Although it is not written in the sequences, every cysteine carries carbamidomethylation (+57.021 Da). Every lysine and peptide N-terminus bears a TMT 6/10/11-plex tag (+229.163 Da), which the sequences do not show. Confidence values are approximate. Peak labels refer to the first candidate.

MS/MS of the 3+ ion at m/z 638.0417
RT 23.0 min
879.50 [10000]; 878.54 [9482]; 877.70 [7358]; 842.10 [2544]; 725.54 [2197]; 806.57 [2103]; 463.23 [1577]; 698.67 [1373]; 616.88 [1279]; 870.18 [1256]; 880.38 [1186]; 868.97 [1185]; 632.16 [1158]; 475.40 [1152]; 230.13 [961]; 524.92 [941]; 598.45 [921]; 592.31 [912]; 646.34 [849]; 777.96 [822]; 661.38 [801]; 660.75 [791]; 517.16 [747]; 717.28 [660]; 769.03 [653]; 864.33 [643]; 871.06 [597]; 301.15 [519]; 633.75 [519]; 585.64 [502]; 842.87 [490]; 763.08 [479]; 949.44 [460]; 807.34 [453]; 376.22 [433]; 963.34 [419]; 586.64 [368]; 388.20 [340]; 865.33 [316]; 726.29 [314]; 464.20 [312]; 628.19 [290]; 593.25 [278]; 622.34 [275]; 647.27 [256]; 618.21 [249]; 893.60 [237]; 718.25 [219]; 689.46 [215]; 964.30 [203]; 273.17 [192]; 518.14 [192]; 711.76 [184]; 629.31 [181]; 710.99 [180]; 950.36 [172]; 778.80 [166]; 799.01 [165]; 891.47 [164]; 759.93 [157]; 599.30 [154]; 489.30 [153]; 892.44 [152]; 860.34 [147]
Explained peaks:
- y1 +K, 376.22
- y2 +S, 463.23
- y3 +E, 592.31
- y4^2+ +K, 475.40
- y5^2+ +V, 524.92
- y6^2+ +F, 598.45
- y7^2+ +A, 633.75
- y8^2+ +E, 698.67
- y9^2+ +E, 763.08
- y10^2+ +S, 806.57
- b1 +A, 301.15
- b2 +S, 388.20
- b3 +E, 517.16
- b4 +E, 646.34
- b5 +A, 717.28
- b6 +F, 864.33
- b7 +V, 963.34
- b8^2+ +K, 661.38
- b9^2+ +E, 725.54
- b10^2+ +S, 769.03
- b4-18, 628.19
- p-18^3+, 632.16
- y2 13C, 464.20
- b3 13C, 518.14
- y3 13C, 593.25
- b4 13C, 647.27
- b5 13C, 718.25
- b6 13C, 865.33
- b7 13C, 964.30
Sequence: ASEEAFVKESK
Confidence in the match: high
Mods: only the fixed ones; Formula: C77[13C]12H145N16[15N]3O26; Mass error: +5.8 ppm; Bonds covered: 10 of 10; Protein match: Clathrin light chain B (CLTB, P09497); Position in protein: 174-184; Precursor neutral mass: 1911.103 Da; Order not shown by the fragments: none

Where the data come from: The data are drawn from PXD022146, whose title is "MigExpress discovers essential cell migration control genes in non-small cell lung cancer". The sample originates from Homo sapiens. Urea lysis, in-solution tryptic digestion, SepPAK cleanup, TMT10plex labelling, trimodal mixed-mode fractionation into 32 fractions; DDA multi-notch MS3 on Orbitrap Fusion Lumos, 1 h gradient per fraction. Sample details: material: cultured cells (cell lysate); medium: RPMI with 10% FBS. Digestion protease: trypsin. The measurements used Orbitrap Fusion Lumos as the mass spectrometer and CID for fragmentation. Fragment m/z values are accurate only to about 0.5.